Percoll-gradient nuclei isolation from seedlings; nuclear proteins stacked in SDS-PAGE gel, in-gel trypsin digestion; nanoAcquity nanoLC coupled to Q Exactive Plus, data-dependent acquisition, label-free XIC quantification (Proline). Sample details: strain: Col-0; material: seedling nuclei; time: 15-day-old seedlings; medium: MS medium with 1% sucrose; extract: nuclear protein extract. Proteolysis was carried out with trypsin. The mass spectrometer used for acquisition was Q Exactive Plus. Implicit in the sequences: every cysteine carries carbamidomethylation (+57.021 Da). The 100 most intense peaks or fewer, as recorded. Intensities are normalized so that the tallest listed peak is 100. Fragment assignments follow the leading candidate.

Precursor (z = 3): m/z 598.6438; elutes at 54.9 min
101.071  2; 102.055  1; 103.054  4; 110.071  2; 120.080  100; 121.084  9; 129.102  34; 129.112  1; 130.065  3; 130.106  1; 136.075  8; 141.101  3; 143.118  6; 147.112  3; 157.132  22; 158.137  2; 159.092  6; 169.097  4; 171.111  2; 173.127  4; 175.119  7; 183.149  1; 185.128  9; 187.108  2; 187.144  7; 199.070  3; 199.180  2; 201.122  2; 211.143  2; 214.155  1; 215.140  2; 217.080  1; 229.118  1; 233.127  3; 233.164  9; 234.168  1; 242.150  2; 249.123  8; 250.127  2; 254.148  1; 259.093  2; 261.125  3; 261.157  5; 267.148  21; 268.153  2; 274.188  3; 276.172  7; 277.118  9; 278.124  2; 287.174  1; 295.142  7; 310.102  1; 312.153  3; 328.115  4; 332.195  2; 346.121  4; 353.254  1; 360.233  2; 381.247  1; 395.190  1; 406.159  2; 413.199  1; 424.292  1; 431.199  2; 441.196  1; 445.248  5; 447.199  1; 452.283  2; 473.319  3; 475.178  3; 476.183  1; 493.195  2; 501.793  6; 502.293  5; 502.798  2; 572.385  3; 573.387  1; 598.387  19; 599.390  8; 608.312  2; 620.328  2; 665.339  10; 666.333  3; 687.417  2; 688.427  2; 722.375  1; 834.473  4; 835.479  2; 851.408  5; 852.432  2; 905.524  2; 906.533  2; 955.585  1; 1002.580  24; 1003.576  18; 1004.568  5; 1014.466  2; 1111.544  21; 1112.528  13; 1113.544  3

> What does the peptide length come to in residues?
14 residues in total.

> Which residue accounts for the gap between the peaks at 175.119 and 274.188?
Measured gap 99.069 versus residue mass 99.068: a match to valine (V).

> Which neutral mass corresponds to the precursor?
1792.910 Da, found by subtracting 1.00728 from the m/z and multiplying the difference by 3.

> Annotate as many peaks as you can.
175.119 is y1 | 274.188 is y2 | 445.248 is y4 | 608.312 is y5 | 665.339 is y6 | 851.408 is y7 | 1014.466 is y8 | 1111.544 is y9 | 620.328 is y10(2+) | 295.142 is b2 | 666.333 is b10-H2O(2+) | 267.148 is a2 | 233.127 is int PY-CO | 233.164 is int FL-CO | 261.125 is int PY | 261.157 is int FL | 276.172 is int FK | 447.199 is int PYW | 120.080 is imm F | 129.112 is imm R | 136.075 is imm Y | 159.092 is imm W | 121.084 is imm F M+1 | 234.168 is int FL-CO M+1 | 268.153 is a2 M+1

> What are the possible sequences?
1) FFLFKPYWGYGNVR	almost certain, 99%